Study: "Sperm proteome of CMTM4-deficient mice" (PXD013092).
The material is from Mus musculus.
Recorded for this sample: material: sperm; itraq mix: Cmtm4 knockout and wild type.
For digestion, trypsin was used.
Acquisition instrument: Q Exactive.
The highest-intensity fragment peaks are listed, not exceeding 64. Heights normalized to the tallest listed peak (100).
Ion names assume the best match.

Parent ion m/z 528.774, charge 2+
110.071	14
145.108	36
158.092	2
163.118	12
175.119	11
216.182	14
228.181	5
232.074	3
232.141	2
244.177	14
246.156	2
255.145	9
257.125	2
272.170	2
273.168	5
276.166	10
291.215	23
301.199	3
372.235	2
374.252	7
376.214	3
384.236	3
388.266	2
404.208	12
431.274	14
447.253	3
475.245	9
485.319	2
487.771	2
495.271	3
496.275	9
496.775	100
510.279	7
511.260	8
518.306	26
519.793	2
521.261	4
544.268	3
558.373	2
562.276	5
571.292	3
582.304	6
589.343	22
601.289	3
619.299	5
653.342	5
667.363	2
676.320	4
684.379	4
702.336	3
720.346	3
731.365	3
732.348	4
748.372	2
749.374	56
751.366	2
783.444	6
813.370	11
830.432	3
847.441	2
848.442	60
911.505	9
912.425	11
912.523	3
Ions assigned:
291.215 → y1 +K[+144.1021]
495.271 → y3 +GM[+15.9949]
582.304 → y4 +S
653.342 → y5 +A
813.370 → y6 +C[+57.0215]
244.177 → b1 +[+144.1021]-V
404.208 → b2 +C[+57.0215]
475.245 → b3 +A
562.276 → b4 +S
619.299 → b5 +G
374.252 → y2-CH4SO
431.274 → y3-CH4SO
518.306 → y4-CH4SO
589.343 → y5-CH4SO
749.374 → y6-CH4SO
544.268 → b4-H2O
601.289 → b5-H2O
702.336 → b6-CH4SO
216.182 → a1
376.214 → a2
447.253 → a3
496.775 → p-CH4SO++
145.108 → intact tag
Putative IDs:
1. [+144.1021]-VC[+57.0215]ASGM[+15.9949]K[+144.1021] - firm
Calculated monoisotopic mass: 1055.5347 Da
Share of listed intensity explained: 61%
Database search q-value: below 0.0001
Species: Mus musculus
Observed mass: 1055.533 Da
Residues the ladder does not order: none